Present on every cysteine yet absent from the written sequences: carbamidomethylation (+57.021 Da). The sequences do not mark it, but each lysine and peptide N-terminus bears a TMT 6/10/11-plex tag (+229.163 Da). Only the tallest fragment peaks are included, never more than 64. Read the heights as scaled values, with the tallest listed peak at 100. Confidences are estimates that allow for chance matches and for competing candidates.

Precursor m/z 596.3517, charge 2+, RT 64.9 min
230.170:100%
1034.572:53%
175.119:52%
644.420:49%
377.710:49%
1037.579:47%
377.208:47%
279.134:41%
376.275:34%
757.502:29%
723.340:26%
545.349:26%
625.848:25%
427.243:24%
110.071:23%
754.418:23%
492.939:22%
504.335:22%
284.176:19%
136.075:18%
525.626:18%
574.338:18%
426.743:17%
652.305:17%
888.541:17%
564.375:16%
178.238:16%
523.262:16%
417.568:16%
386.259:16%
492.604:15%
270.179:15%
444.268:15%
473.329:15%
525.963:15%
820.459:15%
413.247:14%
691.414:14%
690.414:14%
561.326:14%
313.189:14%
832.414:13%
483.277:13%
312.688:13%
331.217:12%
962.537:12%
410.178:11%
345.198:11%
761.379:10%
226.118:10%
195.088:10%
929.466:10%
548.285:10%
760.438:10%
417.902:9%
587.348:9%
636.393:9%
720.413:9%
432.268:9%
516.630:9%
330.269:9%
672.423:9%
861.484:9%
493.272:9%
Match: TTLVIMER
Conf.: very strong, 99%
Formula: C49[13C]4H95N12[15N]O15S
Calculated mass: 1190.6896 Da
Precursor error: -0.6 ppm
Backbone bonds with an ion: 7 of 7
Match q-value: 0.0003
Source protein: Importin N-terminal domain-containing protein (KPNB1, A0ABI7XTL7)
Residues: 550-557
Order not fixed by the main ion series: none
Assignments: y_1 175.119 | whole tag 230.170 | b_1 331.217 | b_2 432.268 | b_3 545.349 | y_4 548.285 | precursor-H2O^2+ 587.348 | b_4 644.420 | b_5 757.502 | y_6 760.438 | y_7 861.484 | b_6 888.541

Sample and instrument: The biological material was derived from Felis catus. Recorded for this sample: material: kidney medulla. Cleaved with trypsin. The instrument in this experiment was Orbitrap Fusion Lumos.